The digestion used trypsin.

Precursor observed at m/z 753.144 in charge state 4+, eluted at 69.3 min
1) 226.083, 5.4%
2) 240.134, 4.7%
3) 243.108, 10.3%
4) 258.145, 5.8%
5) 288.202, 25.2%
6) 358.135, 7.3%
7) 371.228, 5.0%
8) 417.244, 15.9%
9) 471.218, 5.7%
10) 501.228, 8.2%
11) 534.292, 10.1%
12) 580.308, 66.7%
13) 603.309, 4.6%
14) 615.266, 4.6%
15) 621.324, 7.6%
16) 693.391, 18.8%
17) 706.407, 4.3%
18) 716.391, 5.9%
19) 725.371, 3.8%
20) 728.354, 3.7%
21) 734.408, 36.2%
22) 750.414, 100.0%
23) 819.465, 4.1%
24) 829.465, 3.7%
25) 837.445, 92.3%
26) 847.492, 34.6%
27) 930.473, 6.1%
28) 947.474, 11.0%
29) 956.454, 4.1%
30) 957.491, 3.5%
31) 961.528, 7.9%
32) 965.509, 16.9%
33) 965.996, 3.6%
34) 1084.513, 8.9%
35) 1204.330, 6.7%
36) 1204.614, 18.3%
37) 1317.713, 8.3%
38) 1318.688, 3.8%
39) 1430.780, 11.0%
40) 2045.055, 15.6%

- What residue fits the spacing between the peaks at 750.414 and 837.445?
  Delta = 87.031; match: serine (S) (residue mass 87.032).

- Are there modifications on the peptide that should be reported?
  No modifications to list.

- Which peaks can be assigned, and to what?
  288.202  y2 +LR
417.244  y3 +E
580.308  y4 +Y
693.391  y5 +L
750.414  y6 +G
837.445  y7 +S
965.509  y8 +Q
258.145  b2 +KE
371.228  b3 +L
534.292  b4 +Y
621.324  b5 +S
734.408  b6 +L
847.492  b7 +I
961.528  b8 +N
1204.614  b10 +QD
1317.713  b11 +L
1430.780  b12 +L
2045.055  b18
240.134  b2-H2O
603.309  b5-H2O
716.391  b6-H2O
957.491  b17-NH3(2+)
243.108  int. NQ
358.135  int. NQD
471.218  int. INQD

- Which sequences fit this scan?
  KELYSLINQDLLKDEGANQSGLYELR
Confidence: 99%